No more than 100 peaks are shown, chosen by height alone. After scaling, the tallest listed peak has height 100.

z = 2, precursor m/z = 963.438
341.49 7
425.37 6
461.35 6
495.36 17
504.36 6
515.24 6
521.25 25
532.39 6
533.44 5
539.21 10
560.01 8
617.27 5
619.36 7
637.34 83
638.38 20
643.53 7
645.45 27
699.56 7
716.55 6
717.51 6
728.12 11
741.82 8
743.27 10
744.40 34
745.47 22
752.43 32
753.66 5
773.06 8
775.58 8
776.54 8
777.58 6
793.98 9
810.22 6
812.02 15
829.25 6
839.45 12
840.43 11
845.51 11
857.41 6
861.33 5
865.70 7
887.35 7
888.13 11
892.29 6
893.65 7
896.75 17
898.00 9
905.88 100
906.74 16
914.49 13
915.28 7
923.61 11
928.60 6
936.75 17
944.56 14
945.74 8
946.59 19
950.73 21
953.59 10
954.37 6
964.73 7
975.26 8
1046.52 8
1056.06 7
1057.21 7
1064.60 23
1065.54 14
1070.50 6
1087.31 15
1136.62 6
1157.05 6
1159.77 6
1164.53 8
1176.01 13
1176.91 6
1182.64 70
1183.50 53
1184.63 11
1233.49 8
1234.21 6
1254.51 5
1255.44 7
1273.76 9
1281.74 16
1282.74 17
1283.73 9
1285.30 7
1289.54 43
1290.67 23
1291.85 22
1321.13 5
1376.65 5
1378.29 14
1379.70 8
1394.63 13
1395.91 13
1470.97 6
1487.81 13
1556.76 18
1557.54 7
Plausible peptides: {"APEYALVTQNSDPTS[+79.9663]PR": "probable, 95%"}
Monoisotopic mass: 1924.8568 Da | Intensity explained: 41% | Backbone bonds with an ion: 10 of 16 | Organism: Arabidopsis thaliana | Observed mass: 1924.861 Da
Ions assigned:
- y(5), 637.34
- y(10), 1182.64
- y(10) M+1, 1183.50
- b(12), 1289.54
- b(7), 744.40
- y(6), 752.43
- b(6), 645.45
- b(12) M+1, 1290.67
- y(5) M+1, 638.38
- b(15)-H3PO4, 1556.76
- y(11), 1281.74
- b(14), 1487.81
- y(12), 1394.63
- prec-H3PO4^2, 914.49
- y(7), 839.45
- b(8), 845.51
- y(8), 953.59
- y(5)-H3PO4, 539.21
- y(10)-H2O, 1164.53
- y(5)-H2O, 619.36
- b(4), 461.35
- b(5), 532.39
- b(10)-NH3, 1070.50
- a(5), 504.36
- a(7), 716.55
- a(6), 617.27
- y(12)-H2O, 1376.65

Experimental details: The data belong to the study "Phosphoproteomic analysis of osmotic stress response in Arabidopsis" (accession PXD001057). In terms of species, the sample is from Arabidopsis thaliana. The sample: strain: Columbia-0; genotype: wild type; time: 10 d growth, 5 min treatment; medium: modified Murashige and Skoog liquid medium with 1% sucrose; extract: soluble fraction, phosphopeptides enriched by TiO2; fraction: SCX fraction 4. The data come from LTQ Orbitrap. Fragment masses are of low resolution, good to about 0.5 m/z.